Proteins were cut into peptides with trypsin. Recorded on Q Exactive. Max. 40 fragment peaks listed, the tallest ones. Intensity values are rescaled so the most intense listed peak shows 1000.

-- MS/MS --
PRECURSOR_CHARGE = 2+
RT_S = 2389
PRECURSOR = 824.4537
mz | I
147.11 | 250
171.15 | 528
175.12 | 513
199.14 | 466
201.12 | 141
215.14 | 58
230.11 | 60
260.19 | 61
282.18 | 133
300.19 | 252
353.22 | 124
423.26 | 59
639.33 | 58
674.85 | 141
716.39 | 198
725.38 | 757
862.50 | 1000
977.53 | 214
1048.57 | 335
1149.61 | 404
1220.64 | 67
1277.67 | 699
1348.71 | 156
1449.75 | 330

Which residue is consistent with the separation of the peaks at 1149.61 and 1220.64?
A difference of 71.03 is observed; it matches alanine (A), residue mass 71.04.

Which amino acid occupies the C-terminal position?
K, that is, lysine.

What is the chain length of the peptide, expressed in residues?
Number of residues: 16.

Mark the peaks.
147.11  y1
260.19  y2
423.26  y3
862.50  y7
977.53  y8
1048.57  y9
1149.61  y10
1220.64  y11
1277.67  y12
639.33  y12^2
1348.71  y13
674.85  y13^2
1449.75  y14
725.38  y14^2
199.14  b2
300.19  b3
282.18  b3-H2O
353.22  b4-H2O
171.15  a2
201.12  internal VT
230.11  internal TAG
716.39  internal PVKDYL

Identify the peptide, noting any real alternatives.
VVTAGATADPVKDYLK, very high, 99%

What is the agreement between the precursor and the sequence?
With a calculated m/z of 824.4512, the error comes to +3.0 ppm.

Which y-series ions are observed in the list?
y1, y2, y3, y7, y8, y9, y10, y11, y12, y13 and y14.

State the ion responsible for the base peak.
What appears at m/z 862.50 is y7, namely the last 7 residues (PVKDYLK), charge 1+.